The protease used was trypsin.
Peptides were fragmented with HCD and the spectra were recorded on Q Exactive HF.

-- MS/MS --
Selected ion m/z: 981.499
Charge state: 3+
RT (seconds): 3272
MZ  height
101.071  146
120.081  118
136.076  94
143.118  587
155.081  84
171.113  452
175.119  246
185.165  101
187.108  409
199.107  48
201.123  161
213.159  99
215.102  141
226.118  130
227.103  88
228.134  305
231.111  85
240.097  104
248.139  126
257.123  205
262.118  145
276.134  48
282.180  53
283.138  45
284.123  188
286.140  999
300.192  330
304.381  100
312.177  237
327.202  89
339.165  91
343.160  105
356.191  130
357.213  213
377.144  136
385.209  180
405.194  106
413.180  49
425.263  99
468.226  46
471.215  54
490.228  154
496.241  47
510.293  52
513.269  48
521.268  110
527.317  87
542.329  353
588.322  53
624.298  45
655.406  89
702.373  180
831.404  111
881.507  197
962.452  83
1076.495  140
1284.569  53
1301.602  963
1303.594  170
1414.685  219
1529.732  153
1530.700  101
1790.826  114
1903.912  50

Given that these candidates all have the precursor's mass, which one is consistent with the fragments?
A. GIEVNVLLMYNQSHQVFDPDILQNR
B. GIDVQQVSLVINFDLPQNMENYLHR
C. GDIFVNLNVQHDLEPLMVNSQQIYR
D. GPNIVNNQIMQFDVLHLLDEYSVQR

It is B, GIDVQQVSLVINFDLPQNMENYLHR. Counting the matched b and y ions gives 3 for A, 17 for B, 2 for C and 2 for D.

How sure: near certain
Peak identities: {"286.140": "b3+", "1301.602": "y10+", "143.118": "a2+", "171.113": "b2+", "187.108": "internal VS", "300.192": "internal VSL", "228.134": "internal VQ", "175.119": "y1+", "312.177": "y2+", "1414.685": "y11+", "357.213": "a4+", "257.123": "internal QQ", "385.209": "b4+", "702.373": "y5+", "201.123": "internal SL", "490.228": "internal INFD", "1529.732": "y12+", "101.071": "immonium Q", "262.118": "internal NF", "215.102": "internal DV", "1076.495": "y8+", "377.144": "internal NFD", "356.191": "internal VQQ", "226.118": "internal PQ", "120.081": "immonium F", "1790.826": "y14+", "831.404": "y6+", "343.160": "internal DVQ", "185.165": "internal LV-CO", "213.159": "internal LV", "425.263": "y3+", "136.076": "immonium Y", "327.202": "internal VIN", "962.452": "y7+", "588.322": "y4+", "1284.569": "y10-NH3+", "282.180": "internal VSL-H2O", "1903.912": "y15+", "513.269": "b5+", "496.241": "b5-NH3+", "624.298": "b6-NH3+"}